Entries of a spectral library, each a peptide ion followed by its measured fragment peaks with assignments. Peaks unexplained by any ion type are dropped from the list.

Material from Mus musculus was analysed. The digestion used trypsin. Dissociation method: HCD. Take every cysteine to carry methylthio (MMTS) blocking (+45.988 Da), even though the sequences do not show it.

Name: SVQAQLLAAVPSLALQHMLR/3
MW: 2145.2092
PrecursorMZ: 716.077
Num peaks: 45
159.11 19 a2
172.11 3 internal-QA-CO
175.12 3 y1
185.13 4 internal-LA
187.11 11 b2
197.13 3 internal-VP
199.18 3 internal-LL-CO
200.10 9 internal-QA
214.15 2 internal-QL-CO
227.17 3 internal-LL
242.15 5 internal-QL
256.17 11 internal-LAA
298.18 3 internal-PSL
298.21 3 internal-LLA
313.19 5 internal-AQL
315.17 14 b3
328.16 5 internal-QAQ
355.23 7 internal-QLL
369.25 4 internal-LLAA
386.20 6 b4
419.24 3 y3
441.25 3 internal-QAQL
496.25 3 b5-H2O
514.26 3 b5
556.30 5 y4
583.33 45 y10++
609.34 2 b6-H2O
627.34 3 b6
632.86 7 y11++
668.38 3 y12++
684.36 7 y5
703.90 5 y13++
704.40 5 y13++ M+1
760.44 4 y14++
760.94 5 y14++ M+1
797.45 5 y6
868.48 11 y7
981.57 3 b10
1068.60 5 y9
1148.63 3 b12-NH3
1165.65 100 b12
1264.72 9 y11
1335.76 8 y12
1406.79 8 y13
1519.88 3 y14
Conf.: 99%

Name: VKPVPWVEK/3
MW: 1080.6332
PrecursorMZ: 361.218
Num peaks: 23
147.11 97 y1
159.09 68 imm W
211.14 9 b2-NH3
228.17 14 b2
258.14 86 y2-H2O
276.16 82 y2
294.18 11 internal-PVP
297.23 42 a3
307.21 10 b3-H2O
308.20 21 b3-NH3
325.22 49 b3
329.68 37 y5++
375.22 100 y3
383.21 29 internal-VPW
407.27 31 b4-NH3
415.20 9 internal-WVE
422.28 10 internal-KPVP
424.29 17 b4
480.26 15 internal-PVPW
512.25 15 internal-PWVE
561.30 73 y4
658.36 64 y5
854.48 8 y7
Conf.: 99%